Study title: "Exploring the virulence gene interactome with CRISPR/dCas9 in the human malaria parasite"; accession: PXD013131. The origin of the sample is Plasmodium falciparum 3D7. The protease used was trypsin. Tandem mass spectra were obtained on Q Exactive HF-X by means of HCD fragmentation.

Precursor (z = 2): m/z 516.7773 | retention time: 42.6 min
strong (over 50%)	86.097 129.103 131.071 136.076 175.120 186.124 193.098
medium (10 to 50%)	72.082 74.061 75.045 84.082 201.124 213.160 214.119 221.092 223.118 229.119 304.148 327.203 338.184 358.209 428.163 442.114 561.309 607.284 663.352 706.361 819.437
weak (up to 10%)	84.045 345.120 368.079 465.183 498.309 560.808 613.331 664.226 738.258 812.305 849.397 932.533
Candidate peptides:
#1 NVIVPGDYR	near certain, 98%
Mods: none
Molecular formula: C46H73N13O14
Calculated mass: 1031.5400 Da
Precursor mass error: +0.1 ppm
Intensity explained: 50%
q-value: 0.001
Source protein: FACT complex subunit SSRP1 (PF3D7_1441400, Q8IL56)
Position in protein: 337-345
Organism: Plasmodium falciparum
Stretches of unproven order: N1-V2, P5-D7
Labelled peaks: 136.076: imm Y, 86.097: imm L/I, 175.120: y1, 186.124: a2, 72.082: imm V, 213.160: int(VI), 214.119: b2, 607.284: y5, 338.184: y2, 819.437: y7, 327.203: b3, 304.148: y5(2+), 706.361: y6